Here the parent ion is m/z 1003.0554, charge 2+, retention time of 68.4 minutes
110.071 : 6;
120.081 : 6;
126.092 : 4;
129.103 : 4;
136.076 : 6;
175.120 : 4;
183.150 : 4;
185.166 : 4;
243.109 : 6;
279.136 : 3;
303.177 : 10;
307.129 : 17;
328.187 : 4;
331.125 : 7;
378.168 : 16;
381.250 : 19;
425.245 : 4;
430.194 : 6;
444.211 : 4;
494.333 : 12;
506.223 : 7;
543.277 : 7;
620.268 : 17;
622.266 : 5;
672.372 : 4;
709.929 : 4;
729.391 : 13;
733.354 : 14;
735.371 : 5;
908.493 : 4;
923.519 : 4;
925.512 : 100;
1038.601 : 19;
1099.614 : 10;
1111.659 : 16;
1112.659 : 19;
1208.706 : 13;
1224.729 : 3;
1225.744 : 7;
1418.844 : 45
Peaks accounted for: y1 +R 175.120, y6 672.372, y7 +G 729.391, y9 +PV 925.512, y10 +I 1038.601, b3 +VLD 328.187, b6 +SGA 543.277, y9-NH3 908.493, a2 185.166, int(DSGA) 331.125
Suggested sequence: VLDSGAPIK[Malonyl]IPVGPETLGR
Est. probability: 0.90
Mods: malonylation on K9; Formula: C89H149N23O29; Monoisotopic mass: 2004.0892 Da; Backbone bonds with an ion: 7 of 18; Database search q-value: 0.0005; Residues the ladder does not order: V1-D3, S4-A6, P7-K9, P11-V12, P14-G18

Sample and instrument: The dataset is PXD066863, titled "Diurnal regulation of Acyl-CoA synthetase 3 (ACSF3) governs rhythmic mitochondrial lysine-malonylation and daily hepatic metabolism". The material is from Mus musculus. Recorded for this sample: material: liver; genotype: Acsf3 knockdown (sh-Acsf3); time: 21 hour; extract: anti-malonyl-lysine antibody enrichment; spike-in: heavy SILAC liver reference mix. Proteins were cut into peptides with trypsin. Peptides were fragmented with HCD and the spectra were recorded on Orbitrap Exploris 480.